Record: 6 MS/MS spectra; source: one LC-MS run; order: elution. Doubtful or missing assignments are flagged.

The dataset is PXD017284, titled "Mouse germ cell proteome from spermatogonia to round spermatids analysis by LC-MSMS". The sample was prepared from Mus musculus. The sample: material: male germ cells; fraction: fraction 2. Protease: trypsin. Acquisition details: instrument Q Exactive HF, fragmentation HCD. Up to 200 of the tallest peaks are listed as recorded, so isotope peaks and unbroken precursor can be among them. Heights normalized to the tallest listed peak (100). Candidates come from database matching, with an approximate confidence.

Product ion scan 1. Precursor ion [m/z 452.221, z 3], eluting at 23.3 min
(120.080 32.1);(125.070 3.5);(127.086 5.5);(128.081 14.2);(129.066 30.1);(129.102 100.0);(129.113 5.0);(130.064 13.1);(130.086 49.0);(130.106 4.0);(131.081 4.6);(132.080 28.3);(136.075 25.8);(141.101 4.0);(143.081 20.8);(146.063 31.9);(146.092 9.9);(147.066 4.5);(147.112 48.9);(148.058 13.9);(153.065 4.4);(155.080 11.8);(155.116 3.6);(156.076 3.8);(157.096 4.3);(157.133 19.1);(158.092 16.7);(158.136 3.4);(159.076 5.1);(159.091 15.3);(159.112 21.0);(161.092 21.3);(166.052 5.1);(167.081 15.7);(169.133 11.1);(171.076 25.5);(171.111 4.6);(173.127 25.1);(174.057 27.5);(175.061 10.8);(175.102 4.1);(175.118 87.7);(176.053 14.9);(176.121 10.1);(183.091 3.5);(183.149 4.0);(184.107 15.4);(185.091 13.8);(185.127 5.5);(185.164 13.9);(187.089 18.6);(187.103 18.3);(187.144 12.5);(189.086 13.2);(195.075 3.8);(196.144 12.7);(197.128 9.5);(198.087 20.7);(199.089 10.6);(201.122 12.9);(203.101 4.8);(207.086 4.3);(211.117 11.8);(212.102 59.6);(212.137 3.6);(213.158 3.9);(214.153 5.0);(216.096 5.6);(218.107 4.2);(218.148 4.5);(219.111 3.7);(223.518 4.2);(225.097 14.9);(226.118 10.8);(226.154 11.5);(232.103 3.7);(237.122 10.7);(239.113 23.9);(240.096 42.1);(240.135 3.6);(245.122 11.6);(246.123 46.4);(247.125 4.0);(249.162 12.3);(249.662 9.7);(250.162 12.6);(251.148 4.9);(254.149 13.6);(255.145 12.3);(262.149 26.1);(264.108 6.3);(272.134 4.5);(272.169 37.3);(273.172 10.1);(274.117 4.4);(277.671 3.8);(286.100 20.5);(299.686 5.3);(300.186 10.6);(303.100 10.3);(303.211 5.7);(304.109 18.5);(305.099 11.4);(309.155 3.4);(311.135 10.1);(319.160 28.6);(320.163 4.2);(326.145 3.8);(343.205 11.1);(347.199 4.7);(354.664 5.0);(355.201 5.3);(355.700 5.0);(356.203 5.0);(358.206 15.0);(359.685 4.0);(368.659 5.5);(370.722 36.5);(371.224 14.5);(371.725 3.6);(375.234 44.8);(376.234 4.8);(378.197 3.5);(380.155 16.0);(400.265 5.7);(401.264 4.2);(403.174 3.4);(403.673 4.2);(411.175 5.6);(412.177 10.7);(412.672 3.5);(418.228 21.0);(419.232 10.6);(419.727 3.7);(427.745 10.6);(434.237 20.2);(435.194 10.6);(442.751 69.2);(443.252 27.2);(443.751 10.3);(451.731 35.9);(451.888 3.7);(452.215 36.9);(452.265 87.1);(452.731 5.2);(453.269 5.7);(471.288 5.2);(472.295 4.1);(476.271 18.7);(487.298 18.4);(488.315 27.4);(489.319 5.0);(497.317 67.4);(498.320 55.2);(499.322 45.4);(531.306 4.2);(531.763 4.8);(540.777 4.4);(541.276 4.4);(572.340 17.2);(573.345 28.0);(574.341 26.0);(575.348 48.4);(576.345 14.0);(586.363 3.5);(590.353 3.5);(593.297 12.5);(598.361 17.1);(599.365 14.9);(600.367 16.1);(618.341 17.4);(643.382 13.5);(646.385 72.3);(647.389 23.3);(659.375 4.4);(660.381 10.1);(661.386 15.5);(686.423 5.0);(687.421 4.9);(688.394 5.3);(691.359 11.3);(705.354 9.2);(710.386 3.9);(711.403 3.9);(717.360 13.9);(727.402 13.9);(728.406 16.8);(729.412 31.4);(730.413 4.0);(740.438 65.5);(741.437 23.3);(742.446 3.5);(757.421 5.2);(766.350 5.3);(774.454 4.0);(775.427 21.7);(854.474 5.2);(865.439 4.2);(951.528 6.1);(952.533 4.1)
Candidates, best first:
1. SWHSTHSLVGDK with an M+1 precursor 0.75
Annotated peaks:
147.11 → y1
319.16 → y3
418.23 → y4
531.31 → y5
618.34 → y6
540.78 → y10^2
274.12 → b2
411.18 → b3
368.66 → b6^2
412.18 → b7^2
129.10 → y1-H2O
130.09 → y1-NH3
419.73 → y8-H2O^2
531.76 → y10-H2O^2
403.17 → b7-H2O^2
246.12 → a2
451.89 → prec^3
159.09 → W immonium
247.13 → a2 isotope
320.16 → y3 isotope
403.67 → b7-H2O^2 isotope
419.23 → y4 isotope
541.28 → y10^2 isotope

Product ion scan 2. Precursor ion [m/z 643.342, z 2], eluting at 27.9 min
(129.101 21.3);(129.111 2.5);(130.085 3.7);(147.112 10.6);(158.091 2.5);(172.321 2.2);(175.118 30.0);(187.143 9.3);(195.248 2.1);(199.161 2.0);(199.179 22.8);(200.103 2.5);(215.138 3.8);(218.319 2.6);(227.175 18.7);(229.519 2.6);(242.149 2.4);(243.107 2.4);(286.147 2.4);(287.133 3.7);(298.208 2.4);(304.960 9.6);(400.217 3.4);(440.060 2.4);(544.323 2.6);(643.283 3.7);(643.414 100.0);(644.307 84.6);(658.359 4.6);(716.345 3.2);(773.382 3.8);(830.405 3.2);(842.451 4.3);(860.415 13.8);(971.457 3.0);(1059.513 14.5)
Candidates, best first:
1. ILAQSN[Deamidated]NQQLR 0.95
Mods: deamidation on N6
Chemical formula: C53H92N18O19
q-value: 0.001
Annotated peaks:
175.12 → y1
544.32 → y4
658.36 → y5
773.38 → y6
860.42 → y7
1059.51 → y9
227.18 → b2
298.21 → b3
158.09 → y1-NH3
971.46 → y8-NH3
199.18 → a2
200.10 → internal AQ
242.15 → internal QL
243.11 → internal NQ
287.13 → internal AQS
400.22 → internal LAQS
129.11 → R immonium

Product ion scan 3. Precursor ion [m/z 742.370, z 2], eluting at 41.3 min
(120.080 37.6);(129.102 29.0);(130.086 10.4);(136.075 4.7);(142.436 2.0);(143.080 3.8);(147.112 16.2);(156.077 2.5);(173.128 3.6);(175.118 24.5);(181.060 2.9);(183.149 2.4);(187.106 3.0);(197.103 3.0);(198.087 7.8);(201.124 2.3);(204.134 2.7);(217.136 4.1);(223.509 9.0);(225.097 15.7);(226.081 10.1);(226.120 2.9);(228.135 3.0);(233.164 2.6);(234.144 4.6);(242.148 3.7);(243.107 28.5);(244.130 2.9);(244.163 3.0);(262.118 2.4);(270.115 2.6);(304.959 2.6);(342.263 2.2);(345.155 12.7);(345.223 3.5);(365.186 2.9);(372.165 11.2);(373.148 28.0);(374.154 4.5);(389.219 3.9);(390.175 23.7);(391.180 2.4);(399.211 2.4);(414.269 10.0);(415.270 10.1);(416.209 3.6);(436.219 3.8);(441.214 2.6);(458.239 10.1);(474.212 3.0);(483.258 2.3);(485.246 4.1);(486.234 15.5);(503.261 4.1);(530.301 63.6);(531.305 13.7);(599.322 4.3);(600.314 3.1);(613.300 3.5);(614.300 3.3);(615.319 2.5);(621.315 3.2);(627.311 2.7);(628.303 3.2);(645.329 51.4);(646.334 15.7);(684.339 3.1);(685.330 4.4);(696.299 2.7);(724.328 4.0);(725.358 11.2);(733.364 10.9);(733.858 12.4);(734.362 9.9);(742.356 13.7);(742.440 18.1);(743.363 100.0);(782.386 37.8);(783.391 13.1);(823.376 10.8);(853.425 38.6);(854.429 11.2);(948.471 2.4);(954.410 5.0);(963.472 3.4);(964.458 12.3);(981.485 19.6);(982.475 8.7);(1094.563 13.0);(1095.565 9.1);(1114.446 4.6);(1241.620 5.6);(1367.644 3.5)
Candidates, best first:
1. QNFLQAHN[Deamidated]GQGLR 0.99
Mods: deamidation on N8
Chemical formula: C63H98N22O20
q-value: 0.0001
Annotated peaks:
175.12 → y1
345.22 → y3
530.30 → y5
645.33 → y6
782.39 → y7
853.43 → y8
981.49 → y9
1094.56 → y10
1241.62 → y11
621.32 → y11^2
243.11 → b2
390.18 → b3
503.26 → b4
628.30 → y6-NH3
964.46 → y9-NH3
225.10 → b2-H2O
226.08 → b2-NH3
372.17 → b3-H2O
373.15 → b3-NH3
485.25 → b4-H2O
486.23 → b4-NH3
613.30 → b5-H2O
684.34 → b6-H2O
685.33 → b6-NH3
733.36 → prec-H2O^2
733.86 → prec-NH3^2
242.15 → internal LQ
262.12 → internal NF
389.22 → internal FLQ
120.08 → F immonium
374.15 → b3-NH3 isotope
391.18 → b3 isotope
531.31 → y5 isotope
646.33 → y6 isotope
734.36 → prec-NH3^2 isotope
783.39 → y7 isotope
854.43 → y8 isotope
1095.57 → y10 isotope

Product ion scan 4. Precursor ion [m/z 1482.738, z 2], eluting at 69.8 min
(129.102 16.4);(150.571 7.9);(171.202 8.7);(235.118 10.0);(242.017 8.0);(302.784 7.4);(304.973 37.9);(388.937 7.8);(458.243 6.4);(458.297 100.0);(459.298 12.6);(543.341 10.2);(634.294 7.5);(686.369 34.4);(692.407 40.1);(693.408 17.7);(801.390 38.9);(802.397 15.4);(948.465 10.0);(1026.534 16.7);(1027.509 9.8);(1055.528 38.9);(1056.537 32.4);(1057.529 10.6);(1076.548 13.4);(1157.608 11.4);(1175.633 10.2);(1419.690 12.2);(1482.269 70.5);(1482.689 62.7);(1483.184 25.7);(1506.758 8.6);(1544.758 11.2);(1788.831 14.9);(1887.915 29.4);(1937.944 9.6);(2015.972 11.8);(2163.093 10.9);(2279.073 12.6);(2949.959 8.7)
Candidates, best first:
1. KVETIDDFKVEDFQ[Deamidated]IEGYNPHPTIK with an M+1 precursor 0.80
2. KVETIDDFKVEDFQIEGYN[Deamidated]PHPTIK with an M+1 precursor 0.05
Annotated peaks for the leading candidate:
458.30 → y4
692.41 → y6
1026.53 → y9
1544.76 → y13
1788.83 → y15
1887.92 → y16
2015.97 → y17
2163.09 → y18
686.37 → b6
801.39 → b7
948.47 → b8
1076.55 → b9
1175.63 → b10
1419.69 → b12
1937.94 → b16
129.10 → y1-H2O
1157.61 → b10-H2O
235.12 → internal PH
459.30 → y4 isotope
693.41 → y6 isotope
802.40 → b7 isotope

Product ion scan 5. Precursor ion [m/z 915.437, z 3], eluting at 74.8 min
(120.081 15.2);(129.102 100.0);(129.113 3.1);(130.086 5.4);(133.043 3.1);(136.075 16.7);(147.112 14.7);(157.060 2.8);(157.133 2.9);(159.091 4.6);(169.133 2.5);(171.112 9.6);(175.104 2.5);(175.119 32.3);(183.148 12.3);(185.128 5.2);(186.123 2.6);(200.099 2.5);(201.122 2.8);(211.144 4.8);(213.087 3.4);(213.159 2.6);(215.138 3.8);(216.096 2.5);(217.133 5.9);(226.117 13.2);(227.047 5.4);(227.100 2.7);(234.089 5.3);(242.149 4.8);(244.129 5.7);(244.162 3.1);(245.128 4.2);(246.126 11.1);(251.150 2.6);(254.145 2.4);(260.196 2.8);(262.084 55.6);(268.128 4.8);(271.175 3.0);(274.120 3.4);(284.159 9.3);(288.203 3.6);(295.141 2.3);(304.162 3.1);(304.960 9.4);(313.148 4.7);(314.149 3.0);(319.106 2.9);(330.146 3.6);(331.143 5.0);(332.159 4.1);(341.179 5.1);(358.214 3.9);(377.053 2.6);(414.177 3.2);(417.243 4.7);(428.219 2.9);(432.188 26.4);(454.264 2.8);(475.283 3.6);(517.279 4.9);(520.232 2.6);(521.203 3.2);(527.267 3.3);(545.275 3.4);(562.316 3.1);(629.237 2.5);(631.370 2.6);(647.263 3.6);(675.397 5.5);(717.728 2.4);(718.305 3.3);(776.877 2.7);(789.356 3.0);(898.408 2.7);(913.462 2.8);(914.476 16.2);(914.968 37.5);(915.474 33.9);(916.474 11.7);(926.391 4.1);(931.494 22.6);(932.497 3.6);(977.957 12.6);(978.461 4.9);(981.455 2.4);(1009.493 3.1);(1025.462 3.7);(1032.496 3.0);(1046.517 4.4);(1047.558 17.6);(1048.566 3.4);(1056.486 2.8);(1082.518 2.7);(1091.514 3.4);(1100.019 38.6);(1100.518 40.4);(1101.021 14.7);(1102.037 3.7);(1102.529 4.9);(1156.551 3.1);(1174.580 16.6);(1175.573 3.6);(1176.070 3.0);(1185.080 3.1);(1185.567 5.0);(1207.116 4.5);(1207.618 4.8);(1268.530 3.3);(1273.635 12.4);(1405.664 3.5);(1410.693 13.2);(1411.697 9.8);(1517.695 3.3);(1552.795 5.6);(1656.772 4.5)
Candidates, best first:
1. TC[Carbamidomethyl]IGLPFSAEDAAHVQDHYTLLER with an M+1 precursor 0.99
Mods: carbamidomethylation on C2
Chemical formula: C120H183N33O39S
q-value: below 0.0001
Annotated peaks:
175.12 → y1
304.16 → y2
417.24 → y3
631.37 → y5
931.49 → y7
1046.52 → y8
1174.58 → y9
1273.64 → y10
1410.69 → y11
1552.80 → y13
776.88 → y13^2
977.96 → y17^2
1100.02 → y19^2
1156.55 → y20^2
1185.08 → y21^2
262.08 → b2
432.19 → b4
545.28 → b5
1091.51 → y19-NH3^2
414.18 → b4-H2O
527.27 → b5-H2O
898.41 → b17-NH3^2
234.09 → a2
517.28 → a5
171.11 → internal IG
183.15 → internal LP-CO
211.14 → internal LP
215.14 → internal TL
217.13 → internal PF-CO
245.13 → internal PF
246.13 → internal C[Carbamidomethyl]I-CO
274.12 → internal C[Carbamidomethyl]I
314.15 → internal PFS-H2O
331.14 → internal C[Carbamidomethyl]IG
332.16 → internal PFS
647.26 → internal PFSAED
120.08 → F immonium
129.11 → R immonium
133.04 → C(cam) immonium
136.08 → Y immonium
932.50 → y7 isotope
978.46 → y17^2 isotope
1100.52 → y19^2 isotope
1101.02 → y19^2 2nd isotope
1411.70 → y11 isotope

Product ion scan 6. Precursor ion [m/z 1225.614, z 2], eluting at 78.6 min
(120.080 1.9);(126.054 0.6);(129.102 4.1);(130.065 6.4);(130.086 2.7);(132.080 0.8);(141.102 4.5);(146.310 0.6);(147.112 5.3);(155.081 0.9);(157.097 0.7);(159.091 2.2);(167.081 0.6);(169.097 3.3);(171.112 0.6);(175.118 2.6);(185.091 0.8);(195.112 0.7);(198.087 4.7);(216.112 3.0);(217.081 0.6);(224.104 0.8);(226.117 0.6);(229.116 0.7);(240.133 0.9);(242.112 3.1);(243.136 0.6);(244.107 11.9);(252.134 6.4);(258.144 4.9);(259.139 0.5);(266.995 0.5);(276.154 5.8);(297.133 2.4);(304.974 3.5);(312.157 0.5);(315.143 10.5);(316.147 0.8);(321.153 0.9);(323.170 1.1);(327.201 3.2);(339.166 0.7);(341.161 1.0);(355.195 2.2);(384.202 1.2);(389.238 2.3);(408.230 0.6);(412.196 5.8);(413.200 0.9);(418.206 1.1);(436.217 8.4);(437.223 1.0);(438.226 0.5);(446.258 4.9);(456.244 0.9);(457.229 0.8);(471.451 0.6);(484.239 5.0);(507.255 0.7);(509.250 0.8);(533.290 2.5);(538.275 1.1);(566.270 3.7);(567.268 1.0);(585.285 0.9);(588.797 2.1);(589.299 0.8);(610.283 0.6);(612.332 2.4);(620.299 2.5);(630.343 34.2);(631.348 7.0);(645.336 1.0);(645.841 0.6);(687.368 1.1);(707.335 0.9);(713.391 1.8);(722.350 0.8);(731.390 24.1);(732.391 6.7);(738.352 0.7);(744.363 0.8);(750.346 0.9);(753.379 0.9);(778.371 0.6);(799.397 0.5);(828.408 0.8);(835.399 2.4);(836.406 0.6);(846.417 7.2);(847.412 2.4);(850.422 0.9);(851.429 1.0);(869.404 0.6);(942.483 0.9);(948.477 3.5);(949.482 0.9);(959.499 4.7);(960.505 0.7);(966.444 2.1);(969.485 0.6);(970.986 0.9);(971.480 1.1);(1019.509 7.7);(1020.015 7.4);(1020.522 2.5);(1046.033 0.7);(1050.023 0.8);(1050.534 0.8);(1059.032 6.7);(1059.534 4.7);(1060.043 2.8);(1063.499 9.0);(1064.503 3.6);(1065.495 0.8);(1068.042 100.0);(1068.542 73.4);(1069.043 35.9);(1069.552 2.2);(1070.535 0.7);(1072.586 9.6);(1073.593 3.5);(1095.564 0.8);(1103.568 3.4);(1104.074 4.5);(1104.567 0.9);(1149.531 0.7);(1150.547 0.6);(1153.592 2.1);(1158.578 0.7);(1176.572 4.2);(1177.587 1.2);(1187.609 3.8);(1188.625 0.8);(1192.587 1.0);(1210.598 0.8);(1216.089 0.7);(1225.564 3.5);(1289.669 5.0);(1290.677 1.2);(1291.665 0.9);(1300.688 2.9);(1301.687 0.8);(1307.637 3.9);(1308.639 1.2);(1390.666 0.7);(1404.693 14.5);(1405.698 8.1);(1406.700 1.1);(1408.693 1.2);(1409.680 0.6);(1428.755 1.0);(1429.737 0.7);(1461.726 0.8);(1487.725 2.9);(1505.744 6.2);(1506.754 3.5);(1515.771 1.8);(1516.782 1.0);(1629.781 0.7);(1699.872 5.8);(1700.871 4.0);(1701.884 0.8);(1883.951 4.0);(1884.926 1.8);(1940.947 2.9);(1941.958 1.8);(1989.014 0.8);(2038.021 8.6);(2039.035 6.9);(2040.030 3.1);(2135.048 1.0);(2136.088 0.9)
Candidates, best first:
1. GWAPPGPSPSSGALDLLDTPSGLEK with an M+1 precursor 0.99
Mods: none
Chemical formula: C109H169N27O37
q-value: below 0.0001
Annotated peaks:
147.11 → y1
276.15 → y2
389.24 → y3
446.26 → y4
533.29 → y5
630.34 → y6
731.39 → y7
846.42 → y8
959.50 → y9
1072.59 → y10
1187.61 → y11
1300.69 → y12
1428.76 → y14
1515.77 → y15
1699.87 → y17
1883.95 → y19
942.48 → y19^2
970.99 → y20^2
2038.02 → y21
1019.51 → y21^2
1068.04 → y22^2
1103.57 → y23^2
244.11 → b2
315.14 → b3
412.20 → b4
509.25 → b5
566.27 → b6
1149.53 → b13
129.10 → y1-H2O
130.09 → y1-NH3
258.14 → y2-H2O
612.33 → y6-H2O
828.41 → y8-H2O
1059.03 → y22-H2O^2
297.13 → b3-H2O
216.11 → a2
384.20 → a4
538.28 → a6
141.10 → internal AP-CO
155.08 → internal PG
157.10 → internal PS-CO
167.08 → internal PS-H2O
169.10 → internal AP
171.11 → internal GL
185.09 → internal PS
195.11 → internal PP
217.08 → internal DT
224.10 → internal GPS-H2O
229.12 → internal LD
242.11 → internal GPS
252.13 → internal PPG
323.17 → internal APPG
339.17 → internal PGPS
355.20 → internal PSGL
436.22 → internal PPGPS
457.23 → internal DLLD
484.24 → internal PSGLE
159.09 → W immonium
316.15 → b3 isotope
413.20 → b4 isotope
437.22 → internal PPGPS isotope
438.23 → internal PPGPS 2nd isotope
567.27 → b6 isotope
631.35 → y6 isotope
732.39 → y7 isotope
847.41 → y8 isotope
960.51 → y9 isotope
971.48 → y20^2 isotope
1020.02 → y21^2 isotope
1020.52 → y21^2 2nd isotope
1059.53 → y22-H2O^2 isotope
1060.04 → y22-H2O^2 2nd isotope
1068.54 → y22^2 isotope
1069.04 → y22^2 2nd isotope
1069.55 → y22^2 3rd isotope
1073.59 → y10 isotope
1104.07 → y23^2 isotope
1104.57 → y23^2 2nd isotope
1301.69 → y12 isotope
1516.78 → y15 isotope
1700.87 → y17 isotope
1701.88 → y17 2nd isotope
2039.04 → y21 isotope
2040.03 → y21 2nd isotope